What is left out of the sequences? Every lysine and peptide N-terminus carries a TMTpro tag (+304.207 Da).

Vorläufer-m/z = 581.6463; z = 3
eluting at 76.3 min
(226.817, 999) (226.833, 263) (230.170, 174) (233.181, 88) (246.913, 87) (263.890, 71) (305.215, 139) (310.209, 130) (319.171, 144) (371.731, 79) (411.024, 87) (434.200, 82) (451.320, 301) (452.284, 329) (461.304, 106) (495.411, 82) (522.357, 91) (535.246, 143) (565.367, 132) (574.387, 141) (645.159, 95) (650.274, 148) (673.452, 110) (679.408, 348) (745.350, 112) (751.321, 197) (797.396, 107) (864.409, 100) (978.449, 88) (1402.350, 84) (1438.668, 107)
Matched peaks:
305.215	cleaved tag
319.171	y3
434.200	y4
452.284	b1
535.246	y5
565.367	b2
650.274	y6
679.408	b3
751.321	y7
864.409	y8
Possible peptides:
1) FLNVTLTDTDSGR: very high
Modifications: only the fixed ones; Formula: C69[13C]7H124N18[15N]2O26; Monoisotopic mass: 1741.9171 Da; Mass error: -0.0 ppm; Bonds covered: 9 of 12; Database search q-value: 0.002; Observed mass: 1741.917 Da; Residues whose order the peaks leave open: V4-T5, S11-R13

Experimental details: Protease used: trypsin. Acquisition instrument: Orbitrap Fusion Lumos.